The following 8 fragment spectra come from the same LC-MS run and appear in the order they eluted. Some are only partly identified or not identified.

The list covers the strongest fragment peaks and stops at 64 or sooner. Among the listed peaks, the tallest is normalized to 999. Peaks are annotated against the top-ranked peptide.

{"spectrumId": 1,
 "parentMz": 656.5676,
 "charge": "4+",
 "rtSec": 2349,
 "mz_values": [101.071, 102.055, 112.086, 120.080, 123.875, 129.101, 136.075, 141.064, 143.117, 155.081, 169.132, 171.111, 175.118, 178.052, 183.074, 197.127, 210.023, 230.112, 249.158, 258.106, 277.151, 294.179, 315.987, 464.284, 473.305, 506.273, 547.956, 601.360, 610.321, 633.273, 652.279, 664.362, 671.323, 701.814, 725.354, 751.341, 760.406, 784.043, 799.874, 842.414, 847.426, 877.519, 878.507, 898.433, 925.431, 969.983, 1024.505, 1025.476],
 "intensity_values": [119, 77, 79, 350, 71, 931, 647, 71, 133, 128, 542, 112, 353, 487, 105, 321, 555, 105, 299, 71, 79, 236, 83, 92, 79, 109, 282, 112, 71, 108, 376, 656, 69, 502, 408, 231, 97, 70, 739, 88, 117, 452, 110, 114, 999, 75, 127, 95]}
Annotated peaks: 175.12 (y1+ +R), 633.27 (y6+), 652.28 (y12++), 701.81 (y13++ +V), 751.34 (y14++ +V), 799.87 (y15++ +P), 610.32 (b5+), 725.35 (b6+ +D), 925.43 (b8+ +AE), 1024.51 (b9+ +V), 101.07 (Imm-Q), 102.06 (Imm-E), 112.09 (Imm-R-NH3)
Call: RPQLDDAEVPVVGAREPC[+57.0215]PC[+57.0215]GSGR selected as M+1, very likely
Mods: carbamidomethylation on C18 and carbamidomethylation on C20
Theoretical neutral mass: 2621.2439 Da
Protein's organism: Streptomyces coelicolor
Observed mass: 2622.241 Da (M+1 peak)

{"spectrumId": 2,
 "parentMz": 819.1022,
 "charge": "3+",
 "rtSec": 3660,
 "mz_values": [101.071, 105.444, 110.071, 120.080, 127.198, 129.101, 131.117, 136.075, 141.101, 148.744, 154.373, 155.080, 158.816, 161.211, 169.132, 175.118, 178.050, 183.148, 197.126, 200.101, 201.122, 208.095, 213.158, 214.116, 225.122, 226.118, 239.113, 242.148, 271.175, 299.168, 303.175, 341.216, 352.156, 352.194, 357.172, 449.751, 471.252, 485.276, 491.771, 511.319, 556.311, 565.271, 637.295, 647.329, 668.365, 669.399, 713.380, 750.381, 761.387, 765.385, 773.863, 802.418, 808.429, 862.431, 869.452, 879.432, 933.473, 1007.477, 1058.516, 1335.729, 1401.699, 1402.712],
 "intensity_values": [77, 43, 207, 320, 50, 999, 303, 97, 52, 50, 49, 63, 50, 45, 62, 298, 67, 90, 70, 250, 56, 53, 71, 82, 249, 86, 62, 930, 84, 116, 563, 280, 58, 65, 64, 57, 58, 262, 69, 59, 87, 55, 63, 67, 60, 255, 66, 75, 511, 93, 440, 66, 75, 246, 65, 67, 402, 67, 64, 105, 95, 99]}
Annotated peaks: 175.12 (y1+ +R), 303.18 (y3+ +GA), 565.27 (y5+ +FD), 761.39 (y7+ +PV), 862.43 (y8+ +T), 933.47 (y9+ +A), 1401.70 (y14+), 242.15 (b2+ +LQ), 341.22 (b3+ +V), 511.32 (b5+ +IG), 225.12 (b2-NH3+), 155.08 (int PG), 169.13 (int PV-CO), 197.13 (int PV), 213.16 (int VI), 214.12 (int NV), 357.17 (int IGAD), 101.07 (Imm-Q), 120.08 (Imm-F), 1402.71 (y14+ isotope)
Call: LQVIGADKVEPGTNVATPVFDGAR selected as M+1, very likely
Mods: none
Theoretical neutral mass: 2453.2914 Da
Protein's organism: Streptomyces coelicolor
Observed mass: 2454.285 Da (M+1 peak)

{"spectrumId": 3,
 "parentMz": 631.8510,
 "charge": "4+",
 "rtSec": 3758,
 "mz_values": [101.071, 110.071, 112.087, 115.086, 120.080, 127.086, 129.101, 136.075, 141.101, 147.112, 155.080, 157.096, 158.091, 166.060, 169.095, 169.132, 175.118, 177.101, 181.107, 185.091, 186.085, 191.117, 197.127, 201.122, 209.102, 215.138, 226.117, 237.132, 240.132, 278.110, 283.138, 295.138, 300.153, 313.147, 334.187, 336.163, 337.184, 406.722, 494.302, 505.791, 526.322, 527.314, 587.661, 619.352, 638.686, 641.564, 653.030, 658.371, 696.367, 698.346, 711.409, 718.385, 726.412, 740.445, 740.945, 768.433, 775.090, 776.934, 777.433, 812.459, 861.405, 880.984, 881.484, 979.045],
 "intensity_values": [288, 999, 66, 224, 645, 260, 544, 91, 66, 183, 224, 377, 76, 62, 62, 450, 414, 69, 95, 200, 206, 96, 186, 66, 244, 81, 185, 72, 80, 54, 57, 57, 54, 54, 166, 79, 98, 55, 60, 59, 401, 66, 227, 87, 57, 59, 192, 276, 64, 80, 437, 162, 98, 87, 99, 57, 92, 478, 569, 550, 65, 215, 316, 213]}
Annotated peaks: 175.12 (y1+ +R), 711.41 (y7+), 526.32 (y10++ +LAR), 619.35 (y12++ +AD), 726.41 (y14++ +TL), 776.93 (y15++ +T), 812.46 (y16++ +A), 880.98 (y17++ +H), 587.66 (y17+++), 979.05 (y19++ +PV), 653.03 (y19+++), 185.09 (b2+ +SP), 313.15 (b3+ +Q), 158.09 (y1-NH3+), 768.43 (y15-NH3++), 295.14 (b3-H2O+), 157.10 (a2+), 127.09 (int GP-CO), 141.10 (int PA-CO), 155.08 (int GP), 169.10 (int PA), 169.13 (int PV-CO), 181.11 (int HA-CO), 186.09 (int QG), 197.13 (int PV), 209.10 (int HA), 215.14 (int TL), 226.12 (int PQ), 237.13 (int VH), 283.14 (int PQG), 300.15 (int LAD), 334.19 (int PVH), 101.07 (Imm-Q), 110.07 (Imm-H), 112.09 (Imm-R-NH3), 777.43 (y15++ isotope), 881.48 (y17++ isotope)
Call: SPQGPVPVHATTLADLARPPATGLR selected as M+2, very likely
Mods: none
Theoretical neutral mass: 2521.3765 Da
Protein's organism: Streptomyces coelicolor
Observed mass: 2523.375 Da (M+2 peak)

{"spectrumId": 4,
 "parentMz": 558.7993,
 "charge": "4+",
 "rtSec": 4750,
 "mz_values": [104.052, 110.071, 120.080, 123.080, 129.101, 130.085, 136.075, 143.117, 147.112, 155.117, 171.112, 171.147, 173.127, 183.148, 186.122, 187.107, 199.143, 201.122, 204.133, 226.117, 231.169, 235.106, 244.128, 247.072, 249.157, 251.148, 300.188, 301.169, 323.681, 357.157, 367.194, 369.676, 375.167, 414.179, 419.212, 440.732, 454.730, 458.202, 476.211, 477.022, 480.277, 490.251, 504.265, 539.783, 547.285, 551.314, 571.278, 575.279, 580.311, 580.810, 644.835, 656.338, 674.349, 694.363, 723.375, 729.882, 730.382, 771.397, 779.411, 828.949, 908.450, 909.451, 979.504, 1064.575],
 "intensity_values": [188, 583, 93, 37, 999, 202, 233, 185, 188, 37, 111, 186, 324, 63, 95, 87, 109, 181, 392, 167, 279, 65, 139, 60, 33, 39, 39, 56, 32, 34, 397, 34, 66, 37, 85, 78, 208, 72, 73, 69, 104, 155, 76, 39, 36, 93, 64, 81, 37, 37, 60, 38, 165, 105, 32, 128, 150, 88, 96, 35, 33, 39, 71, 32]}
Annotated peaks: 147.11 (y1+ +K), 204.13 (y2+ +G), 367.19 (y3+ +Y), 480.28 (y4+ +L), 551.31 (y5+ +A), 580.31 (y10++), 644.84 (y11++ +E), 694.36 (y12++ +V), 729.88 (y13++ +A), 779.41 (y14++ +V), 828.95 (y15++ +V), 247.07 (b2+ +MD), 375.17 (b3+ +K), 476.21 (b4+ +T), 575.28 (b5+ +V), 674.35 (b6+ +V), 129.10 (y1-H2O+), 130.09 (y1-NH3+), 186.12 (y2-H2O+), 187.11 (y2-NH3+), 357.16 (b3-H2O+), 458.20 (b4-H2O+), 656.34 (b6-H2O+), 547.29 (a5+), 143.12 (int VA-CO), 171.11 (int VA), 171.15 (int VV-CO), 173.13 (int TV-CO), 199.14 (int VV), 201.12 (int TV), 244.13 (int DK), 300.19 (int TVV), 104.05 (Imm-M), 110.07 (Imm-H), 136.08 (Imm-Y), 580.81 (y10++ isotope), 730.38 (y13++ isotope)
Call: MDKTVVVAVEDRVTHALYGK selected as M+1, near certain
Mods: none
Theoretical neutral mass: 2230.1780 Da
Protein's organism: Streptomyces coelicolor
Observed mass: 2231.168 Da (M+1 peak)

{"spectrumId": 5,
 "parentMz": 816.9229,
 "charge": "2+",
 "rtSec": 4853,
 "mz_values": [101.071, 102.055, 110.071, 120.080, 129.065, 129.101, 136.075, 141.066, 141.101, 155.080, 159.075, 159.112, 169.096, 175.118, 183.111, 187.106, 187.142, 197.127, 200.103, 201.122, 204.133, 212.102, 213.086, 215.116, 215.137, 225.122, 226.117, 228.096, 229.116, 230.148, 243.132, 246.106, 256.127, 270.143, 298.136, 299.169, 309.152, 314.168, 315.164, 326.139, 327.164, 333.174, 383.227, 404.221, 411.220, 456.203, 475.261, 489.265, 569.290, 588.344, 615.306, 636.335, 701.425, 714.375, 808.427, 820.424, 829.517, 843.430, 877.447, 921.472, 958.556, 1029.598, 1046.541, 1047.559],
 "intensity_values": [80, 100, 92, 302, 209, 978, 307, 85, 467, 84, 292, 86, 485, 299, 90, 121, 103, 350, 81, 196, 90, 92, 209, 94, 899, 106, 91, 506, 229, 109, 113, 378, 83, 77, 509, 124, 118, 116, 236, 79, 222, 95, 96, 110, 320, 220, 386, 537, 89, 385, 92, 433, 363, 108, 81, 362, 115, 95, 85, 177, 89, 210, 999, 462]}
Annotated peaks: 204.13 (y1+ +K[+57.0215]), 333.17 (y2+ +E), 489.27 (y4+ +GV), 636.34 (y5+ +F), 1046.54 (y9+), 159.08 (b2+ +TG), 246.11 (b3+ +S), 187.11 (y1-NH3+), 315.16 (y2-H2O+), 141.07 (b2-H2O+), 228.10 (b3-H2O+), 327.16 (b4-H2O+), 456.20 (b5-H2O+), 569.29 (b6-H2O+), 298.14 (int PAE), 314.17 (int AEI), 411.22 (int ELPA), 615.31 (int PAEIFG), 102.06 (Imm-E), 120.08 (Imm-F)
Call: TGSVELPAEIFGVEK[+57.0215], toss-up / TGSVELPAEIFGVE[+57.0215]K, long shot
The site of the modification is ambiguous.
Observed mass: 1631.831 Da

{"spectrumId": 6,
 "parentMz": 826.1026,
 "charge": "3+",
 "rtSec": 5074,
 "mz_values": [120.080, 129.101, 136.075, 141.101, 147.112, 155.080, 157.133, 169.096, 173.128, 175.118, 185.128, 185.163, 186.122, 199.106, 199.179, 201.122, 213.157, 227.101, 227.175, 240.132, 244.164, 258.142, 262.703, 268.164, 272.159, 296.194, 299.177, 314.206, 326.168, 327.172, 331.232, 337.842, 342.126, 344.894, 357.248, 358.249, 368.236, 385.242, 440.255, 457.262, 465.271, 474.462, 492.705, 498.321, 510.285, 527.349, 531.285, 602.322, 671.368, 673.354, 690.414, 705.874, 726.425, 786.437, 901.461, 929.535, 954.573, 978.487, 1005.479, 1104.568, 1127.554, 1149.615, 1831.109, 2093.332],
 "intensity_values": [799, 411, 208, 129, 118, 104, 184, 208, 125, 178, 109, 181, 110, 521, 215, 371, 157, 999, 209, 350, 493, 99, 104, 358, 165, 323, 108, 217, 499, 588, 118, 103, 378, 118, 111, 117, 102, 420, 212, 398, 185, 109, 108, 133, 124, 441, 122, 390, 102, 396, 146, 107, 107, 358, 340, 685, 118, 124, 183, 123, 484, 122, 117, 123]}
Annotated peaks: 175.12 (y1+ +R), 531.29 (y4+ +INE), 602.32 (y5+ +A), 673.35 (y6+ +A), 786.44 (y7+ +L), 901.46 (y8+ +D), 1127.55 (y10+ +PE), 213.16 (b2+ +VL), 185.16 (a2+)
Call: VLIEIHDTGIGLSPEDLAAINER selected as M+1, very likely
Mods: none
Theoretical neutral mass: 2474.3017 Da
Protein's organism: Streptomyces coelicolor
Observed mass: 2475.286 Da (M+1 peak)

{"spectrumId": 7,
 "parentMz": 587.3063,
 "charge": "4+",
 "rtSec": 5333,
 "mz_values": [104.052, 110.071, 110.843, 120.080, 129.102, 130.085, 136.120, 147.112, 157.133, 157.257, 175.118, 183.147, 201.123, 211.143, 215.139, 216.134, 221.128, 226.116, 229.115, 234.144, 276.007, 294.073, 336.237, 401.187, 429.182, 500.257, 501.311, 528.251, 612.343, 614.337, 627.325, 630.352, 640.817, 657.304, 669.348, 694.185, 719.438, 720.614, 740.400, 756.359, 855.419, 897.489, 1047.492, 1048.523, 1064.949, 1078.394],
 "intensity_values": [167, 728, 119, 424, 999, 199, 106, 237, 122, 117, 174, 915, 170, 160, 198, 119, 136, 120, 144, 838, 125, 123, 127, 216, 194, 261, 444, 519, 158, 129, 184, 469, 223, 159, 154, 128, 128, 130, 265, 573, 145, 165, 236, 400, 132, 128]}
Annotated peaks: 147.11 (y1+ +K), 234.14 (y2+ +S), 640.82 (y11++), 429.18 (b4+), 528.25 (b5+ +V), 627.33 (b6+ +V), 756.36 (b7+ +E), 855.42 (b8+ +V), 129.10 (y1-H2O+), 130.09 (y1-NH3+), 216.13 (y2-H2O+), 401.19 (a4+), 500.26 (a5+), 110.07 (Imm-H), 120.08 (Imm-F)
Call: AGYHVVEVPITFVERELGDSK selected as M+1, very likely
Mods: none
Theoretical neutral mass: 2344.2063 Da
Protein's organism: Streptomyces coelicolor
Observed mass: 2345.196 Da (M+1 peak)

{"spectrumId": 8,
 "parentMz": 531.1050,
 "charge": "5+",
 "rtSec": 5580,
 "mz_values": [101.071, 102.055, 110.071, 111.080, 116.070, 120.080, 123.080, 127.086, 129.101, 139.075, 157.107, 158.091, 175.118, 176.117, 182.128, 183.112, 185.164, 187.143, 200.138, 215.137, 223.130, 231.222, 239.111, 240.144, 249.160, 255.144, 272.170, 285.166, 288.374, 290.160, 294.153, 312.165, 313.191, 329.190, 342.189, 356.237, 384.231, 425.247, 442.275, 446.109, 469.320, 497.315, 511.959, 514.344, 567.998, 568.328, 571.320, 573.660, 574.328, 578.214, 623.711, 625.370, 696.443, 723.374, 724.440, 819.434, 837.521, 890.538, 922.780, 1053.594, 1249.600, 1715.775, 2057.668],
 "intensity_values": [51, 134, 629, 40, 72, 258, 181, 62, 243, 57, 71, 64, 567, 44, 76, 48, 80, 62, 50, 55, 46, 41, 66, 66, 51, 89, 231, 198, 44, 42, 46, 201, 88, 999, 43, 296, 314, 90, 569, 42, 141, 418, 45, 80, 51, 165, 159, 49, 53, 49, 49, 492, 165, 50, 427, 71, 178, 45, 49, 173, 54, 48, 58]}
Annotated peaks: 175.12 (y1+ +R), 272.17 (y2+ +P), 329.19 (y3+ +G), 442.28 (y4+ +I), 571.32 (y5+ +E), 819.43 (y7+ +FT), 285.17 (b2+ +RQ), 384.23 (b3+ +V), 497.32 (b4+ +L), 249.16 (b4++), 625.37 (b5+ +Q), 313.19 (b5++), 724.44 (b6+ +V), 837.52 (b7+ +I), 1053.59 (b9+ +TD), 573.66 (b15+++), 157.11 (y1-H2O+), 158.09 (y1-NH3+), 255.14 (y2-NH3+), 312.17 (y3-NH3+), 425.25 (y4-NH3+), 356.24 (a3+), 469.32 (a4+), 696.44 (a6+), 187.14 (int IT-CO), 215.14 (int IT), 239.11 (int HT), 101.07 (Imm-Q), 102.06 (Imm-E), 110.07 (Imm-H), 120.08 (Imm-F)
Call: RQVLQVITDKSIVHTLFTEIGPR selected as M+1, near certain
Mods: none
Theoretical neutral mass: 2649.4966 Da
Protein's organism: Streptomyces coelicolor
Observed mass: 2650.489 Da (M+1 peak)

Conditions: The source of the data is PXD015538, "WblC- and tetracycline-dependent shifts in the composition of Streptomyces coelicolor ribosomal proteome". The sample comes from Streptomyces coelicolor A3(2). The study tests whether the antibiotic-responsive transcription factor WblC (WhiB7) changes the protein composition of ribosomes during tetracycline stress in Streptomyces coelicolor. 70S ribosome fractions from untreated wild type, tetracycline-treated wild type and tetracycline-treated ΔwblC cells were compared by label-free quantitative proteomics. YEME cultures treated with 0.25 µg/ml tetracycline for 2 h; 70S ribosomes purified by sucrose gradient, urea denatured, reduced, alkylated, trypsin digested, C18 cleaned; nanoLC C18 100 min gradient, Q Exactive HCD, label-free quantification in MaxQuant. Recorded for this sample: strain: A3(2); material: 70S ribosome fraction; genotype: wblC deletion mutant; treatment: tetracycline; dose: 0.25 µg/ml; time: 2 h. Cleavage enzyme: trypsin. Spectra were recorded on Q Exactive using HCD fragmentation.